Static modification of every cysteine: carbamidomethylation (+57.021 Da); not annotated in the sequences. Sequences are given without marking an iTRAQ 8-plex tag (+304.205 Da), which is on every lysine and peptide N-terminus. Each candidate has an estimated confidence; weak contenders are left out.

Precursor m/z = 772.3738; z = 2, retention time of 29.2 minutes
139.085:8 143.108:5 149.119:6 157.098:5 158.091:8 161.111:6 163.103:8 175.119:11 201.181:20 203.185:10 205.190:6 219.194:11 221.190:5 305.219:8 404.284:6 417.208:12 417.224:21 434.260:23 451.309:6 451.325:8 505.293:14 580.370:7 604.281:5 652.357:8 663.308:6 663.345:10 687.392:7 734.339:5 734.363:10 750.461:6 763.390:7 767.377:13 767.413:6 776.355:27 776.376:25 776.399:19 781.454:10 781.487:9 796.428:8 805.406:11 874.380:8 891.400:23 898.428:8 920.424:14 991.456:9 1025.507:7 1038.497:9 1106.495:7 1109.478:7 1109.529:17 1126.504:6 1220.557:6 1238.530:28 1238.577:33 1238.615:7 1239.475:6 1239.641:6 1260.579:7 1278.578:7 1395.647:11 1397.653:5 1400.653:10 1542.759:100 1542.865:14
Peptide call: EAFSCIDQNR (confidence 95%)
Mods: only the fixed ones
Chemical formula: C57[13C]7H102N19[15N]O22S
Monoisotopic mass: 1542.7403 Da
Error: -4.7 ppm
Backbone bonds with an ion: 5 of 9
Taxon: Felis catus
Order not fixed by the main ion series: S4-D7, Q8-N9
Peak labels:
y1-NH3	158.09
y1	175.12
y3	417.22
b1	434.26
b2	505.29
b3	652.36
y7-H2O	874.38
b7-H2O	1109.53
b8-NH3	1238.58

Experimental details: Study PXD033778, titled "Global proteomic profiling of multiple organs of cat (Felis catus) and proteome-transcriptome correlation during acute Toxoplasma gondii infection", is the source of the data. This one is from Felis catus. Conditions of this sample: time: 7 days post-infection. Digestion of the proteins employed trypsin. The peptides were measured on TripleTOF 5600.